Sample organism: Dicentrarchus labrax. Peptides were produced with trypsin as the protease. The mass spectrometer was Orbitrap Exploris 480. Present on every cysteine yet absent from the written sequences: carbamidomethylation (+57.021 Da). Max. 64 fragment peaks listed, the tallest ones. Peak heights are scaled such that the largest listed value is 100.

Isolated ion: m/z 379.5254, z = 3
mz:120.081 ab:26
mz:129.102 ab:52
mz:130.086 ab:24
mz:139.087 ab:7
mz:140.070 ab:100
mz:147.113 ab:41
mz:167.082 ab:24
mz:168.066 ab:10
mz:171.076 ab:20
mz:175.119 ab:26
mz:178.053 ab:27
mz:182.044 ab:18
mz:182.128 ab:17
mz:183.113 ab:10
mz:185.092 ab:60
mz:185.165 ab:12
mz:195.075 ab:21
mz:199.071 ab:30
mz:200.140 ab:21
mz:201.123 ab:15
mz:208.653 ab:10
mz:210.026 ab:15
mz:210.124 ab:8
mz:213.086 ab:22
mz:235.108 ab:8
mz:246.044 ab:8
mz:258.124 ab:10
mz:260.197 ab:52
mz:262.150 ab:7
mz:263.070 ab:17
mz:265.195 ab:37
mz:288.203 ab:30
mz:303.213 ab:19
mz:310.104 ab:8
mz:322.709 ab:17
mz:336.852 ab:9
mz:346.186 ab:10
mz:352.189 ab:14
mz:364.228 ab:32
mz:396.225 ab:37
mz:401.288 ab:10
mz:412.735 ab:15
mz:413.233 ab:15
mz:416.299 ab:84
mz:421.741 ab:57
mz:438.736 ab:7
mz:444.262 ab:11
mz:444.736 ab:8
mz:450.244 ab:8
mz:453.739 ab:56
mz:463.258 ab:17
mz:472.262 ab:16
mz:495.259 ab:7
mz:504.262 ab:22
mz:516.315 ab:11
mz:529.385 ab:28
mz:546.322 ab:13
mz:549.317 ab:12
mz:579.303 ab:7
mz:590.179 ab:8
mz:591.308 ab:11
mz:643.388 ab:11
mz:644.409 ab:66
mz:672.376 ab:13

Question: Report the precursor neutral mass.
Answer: 1135.554 Da, where the mass equals 3 times (m/z − 1.00728).

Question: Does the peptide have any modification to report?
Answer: Modified: yes (oxidation on M4).

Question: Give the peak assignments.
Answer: 416.299 y3, 644.409 y5, 421.741 y7-CH4SO++, 453.739 y7++, 129.102 y1-H2O, 147.113 y1, 396.225 y6++, 265.195 y4++, 364.228 y6-CH4SO++, 529.385 y4, 130.086 y1-NH3, 504.262 y8++, 213.086 b2-H2O, 200.140 y3-NH3++, 303.213 y2, 322.709 y5++, 472.262 y8-CH4SO++, 208.653 y3++, 444.736 y7-H2O++, 590.179 b5-H2O, 495.259 y8-H2O++

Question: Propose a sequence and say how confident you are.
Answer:
  ETDM(+15.99)DIIRK (near certain, 99%)